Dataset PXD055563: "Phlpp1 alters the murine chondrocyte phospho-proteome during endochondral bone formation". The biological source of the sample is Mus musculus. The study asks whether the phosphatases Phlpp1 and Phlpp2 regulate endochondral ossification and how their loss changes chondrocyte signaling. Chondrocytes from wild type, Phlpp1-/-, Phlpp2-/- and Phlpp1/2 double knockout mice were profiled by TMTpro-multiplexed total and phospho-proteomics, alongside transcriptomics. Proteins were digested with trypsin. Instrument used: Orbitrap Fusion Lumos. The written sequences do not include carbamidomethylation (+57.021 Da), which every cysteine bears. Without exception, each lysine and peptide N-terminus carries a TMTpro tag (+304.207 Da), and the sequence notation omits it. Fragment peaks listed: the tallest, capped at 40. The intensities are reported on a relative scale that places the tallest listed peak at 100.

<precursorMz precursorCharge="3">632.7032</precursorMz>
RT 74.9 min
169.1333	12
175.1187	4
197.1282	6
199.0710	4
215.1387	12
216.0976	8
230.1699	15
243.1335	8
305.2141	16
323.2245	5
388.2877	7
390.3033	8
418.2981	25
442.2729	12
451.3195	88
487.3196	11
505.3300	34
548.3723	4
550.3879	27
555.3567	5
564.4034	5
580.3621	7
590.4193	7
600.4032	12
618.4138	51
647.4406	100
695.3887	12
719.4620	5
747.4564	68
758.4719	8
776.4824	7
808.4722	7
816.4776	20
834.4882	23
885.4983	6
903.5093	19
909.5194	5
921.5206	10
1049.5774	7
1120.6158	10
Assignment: ISLESSQAEPVK
Probability correct: 99%
Modifications: only the fixed ones; Molecular formula: C71[13C]14H144N16[15N]4O27; Mass error: +0.9 ppm; Matched intensity: 86%; Backbone bonds with an ion: 11 of 11; Protein's organism: Mus musculus; Neutral mass: 1895.088 Da; Residues whose order the peaks leave open: none
Ions assigned:
169.1333	12 "internal PV-CO"
175.1187	4 "n/a"
197.1282	6 "internal PV"
199.0710	4 "n/a"
215.1387	12 "internal LE-CO"
216.0976	8 "internal SQ"
230.1699	15 "n/a"
243.1335	8 "internal LE"
305.2141	16 "intact tag"
323.2245	5 "n/a"
388.2877	7 "n/a"
390.3033	8 "a1"
418.2981	25 "b1"
442.2729	12 "n/a"
451.3195	88 "y1"
487.3196	11 "b2-H2O"
505.3300	34 "b2"
548.3723	4 "n/a"
550.3879	27 "y2"
555.3567	5 "n/a"
564.4034	5 "n/a"
580.3621	7 "n/a"
590.4193	7 "a3"
600.4032	12 "b3-H2O"
618.4138	51 "b3"
647.4406	100 "y3"
695.3887	12 "n/a"
719.4620	5 "a4"
747.4564	68 "b4"
758.4719	8 "y4-H2O"
776.4824	7 "y4"
808.4722	7 "n/a"
816.4776	20 "b5-H2O"
834.4882	23 "b5"
885.4983	6 "n/a"
903.5093	19 "b6-H2O"
909.5194	5 "n/a"
921.5206	10 "b6"
1049.5774	7 "b7"
1120.6158	10 "b8"